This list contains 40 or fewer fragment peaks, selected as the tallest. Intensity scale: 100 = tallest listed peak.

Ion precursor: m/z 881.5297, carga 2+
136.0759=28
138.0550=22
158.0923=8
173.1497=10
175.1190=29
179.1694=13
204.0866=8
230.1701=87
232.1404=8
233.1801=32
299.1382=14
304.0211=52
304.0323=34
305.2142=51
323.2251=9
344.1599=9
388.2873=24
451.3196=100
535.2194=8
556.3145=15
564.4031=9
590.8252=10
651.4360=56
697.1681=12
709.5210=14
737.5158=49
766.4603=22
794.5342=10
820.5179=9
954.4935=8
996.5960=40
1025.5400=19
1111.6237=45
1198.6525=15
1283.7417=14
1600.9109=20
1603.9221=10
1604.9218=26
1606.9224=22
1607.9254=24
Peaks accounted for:
m/z 451.3196: y1
m/z 564.4031: y2
m/z 651.4360: y3
m/z 766.4603: y4
m/z 1025.5400: y7
m/z 737.5158: b1
m/z 794.5342: b2
m/z 996.5960: b4
m/z 1111.6237: b5
m/z 556.3145: b5++
m/z 1198.6525: b6
m/z 590.8252: b6-H2O++
m/z 709.5210: a1
m/z 305.2142: whole tag
Leading candidate: [TMTpro]-K[TMTpro]GSDDSIK[TMTpro] (confidence 0.99)
Modifications: a TMTpro tag on the N-terminus, a TMTpro tag on K1 and a TMTpro tag on K8
Calculated monoisotopic mass: 1761.0454 Da
Mass error: -0.3 ppm
Share of listed intensity explained: 46%
Protein: Liver carboxylesterase 1F (Ces1f, Q64573)
Protein's organism: Rattus norvegicus
Order not shown by the fragments: S3-D4

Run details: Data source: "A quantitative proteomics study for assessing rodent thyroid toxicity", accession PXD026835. The specimen is from Rattus norvegicus. The sample: strain: Wistar (RjHan:WI), male; material: liver; fraction: 2. Digested with trypsin. Spectra from Q Exactive HF, fragmentation method HCD.